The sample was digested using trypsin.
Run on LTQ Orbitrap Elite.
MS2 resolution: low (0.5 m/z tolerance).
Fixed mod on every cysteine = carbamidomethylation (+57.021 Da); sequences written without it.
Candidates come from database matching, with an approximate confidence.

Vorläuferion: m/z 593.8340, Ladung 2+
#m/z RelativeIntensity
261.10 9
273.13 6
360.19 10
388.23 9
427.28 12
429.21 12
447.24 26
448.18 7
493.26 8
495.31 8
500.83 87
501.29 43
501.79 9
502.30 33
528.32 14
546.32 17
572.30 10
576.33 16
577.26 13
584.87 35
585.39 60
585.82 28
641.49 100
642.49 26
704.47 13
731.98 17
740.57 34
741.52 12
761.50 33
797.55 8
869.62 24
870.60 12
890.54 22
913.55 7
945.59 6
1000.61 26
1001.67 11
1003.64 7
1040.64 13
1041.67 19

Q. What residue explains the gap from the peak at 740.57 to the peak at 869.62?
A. gap=129.05; residue=glutamate (E); residue mass=129.04

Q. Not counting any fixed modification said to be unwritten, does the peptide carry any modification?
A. No modification to report.

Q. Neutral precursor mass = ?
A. The value is 1185.653 Da, the product of (m/z − 1.00728) and 2.

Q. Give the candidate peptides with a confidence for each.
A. SVMEVPRLQK (99%)

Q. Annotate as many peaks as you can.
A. 388.23 is y3; 429.21 is b4-H2O; 447.24 is b4; 448.18 is b4 isotope; 500.83 is y8++; 528.32 is b5-H2O; 546.32 is b5; 584.87 is p-H2O++; 641.49 is y5; 642.49 is y5 isotope; 740.57 is y6; 741.52 is y6 isotope; 869.62 is y7; 870.60 is y7 isotope; 1000.61 is y8; 1001.67 is y8 isotope; 1040.64 is b9

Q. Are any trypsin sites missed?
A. The missed-cleavage count is 1, with no cut after R7.

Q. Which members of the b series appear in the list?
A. b4, b5 and b9.

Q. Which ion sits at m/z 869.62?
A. mz=869.62; ion=y7; description=the last 7 residues (EVPRLQK), charge 1+